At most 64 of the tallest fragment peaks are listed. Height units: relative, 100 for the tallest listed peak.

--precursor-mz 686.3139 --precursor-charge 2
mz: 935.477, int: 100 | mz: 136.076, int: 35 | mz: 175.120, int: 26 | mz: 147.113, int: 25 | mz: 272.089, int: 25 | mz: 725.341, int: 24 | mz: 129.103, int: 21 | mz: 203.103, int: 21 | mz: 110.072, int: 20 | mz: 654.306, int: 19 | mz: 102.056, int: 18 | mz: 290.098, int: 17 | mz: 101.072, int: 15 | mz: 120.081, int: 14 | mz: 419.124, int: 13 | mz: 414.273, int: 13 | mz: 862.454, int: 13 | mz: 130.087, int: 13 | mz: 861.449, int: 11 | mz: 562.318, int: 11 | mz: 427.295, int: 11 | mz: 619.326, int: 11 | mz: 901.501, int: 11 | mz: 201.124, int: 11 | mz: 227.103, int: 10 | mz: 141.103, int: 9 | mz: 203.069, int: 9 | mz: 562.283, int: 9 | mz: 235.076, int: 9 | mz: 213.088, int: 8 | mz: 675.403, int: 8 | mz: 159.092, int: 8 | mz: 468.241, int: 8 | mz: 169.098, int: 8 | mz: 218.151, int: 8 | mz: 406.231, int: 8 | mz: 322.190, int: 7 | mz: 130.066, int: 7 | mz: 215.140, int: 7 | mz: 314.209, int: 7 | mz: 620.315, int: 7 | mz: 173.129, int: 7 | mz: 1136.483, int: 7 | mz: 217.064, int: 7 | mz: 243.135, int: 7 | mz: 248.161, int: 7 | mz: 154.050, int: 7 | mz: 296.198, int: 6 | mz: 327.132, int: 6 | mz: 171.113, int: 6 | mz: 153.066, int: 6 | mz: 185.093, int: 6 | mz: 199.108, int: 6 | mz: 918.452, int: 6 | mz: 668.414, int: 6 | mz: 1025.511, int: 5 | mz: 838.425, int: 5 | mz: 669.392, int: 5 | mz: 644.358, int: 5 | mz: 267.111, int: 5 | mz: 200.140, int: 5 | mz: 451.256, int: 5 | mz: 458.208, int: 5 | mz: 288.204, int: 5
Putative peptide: SDSM[Oxidation]PLYSNWR (confidence 0.90)
Chemical formula: C59H86N16O20S; Cleavages seen: 7 of 10; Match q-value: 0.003; Protein: Protein furry homolog-like (FRYL, O94915); Location: 1545-1555; Measured neutral mass: 1370.613 Da
Fragment annotation: 175.120 [y1], 562.283 [y4], 725.341 [y5], 838.425 [y6], 935.477 [y7], 468.241 [y7++], 203.069 [b2], 290.098 [b3], 918.452 [y7-NH3], 272.089 [b3-H2O], 419.124 [b4-H2O], 654.306 [precursor-CH4SO++], 136.076 [Imm-Y], 159.092 [Imm-W]

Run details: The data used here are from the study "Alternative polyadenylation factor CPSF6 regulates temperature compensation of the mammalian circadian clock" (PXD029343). Biological source: Homo sapiens. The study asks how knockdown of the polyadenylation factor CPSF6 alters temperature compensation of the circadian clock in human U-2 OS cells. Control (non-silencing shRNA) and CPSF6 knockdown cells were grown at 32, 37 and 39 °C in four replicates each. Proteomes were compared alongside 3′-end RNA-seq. Sample conditions: strain: U-2 OS; material: cells. The protease used was trypsin. Instrument: Q Exactive HF (fragmentation by HCD).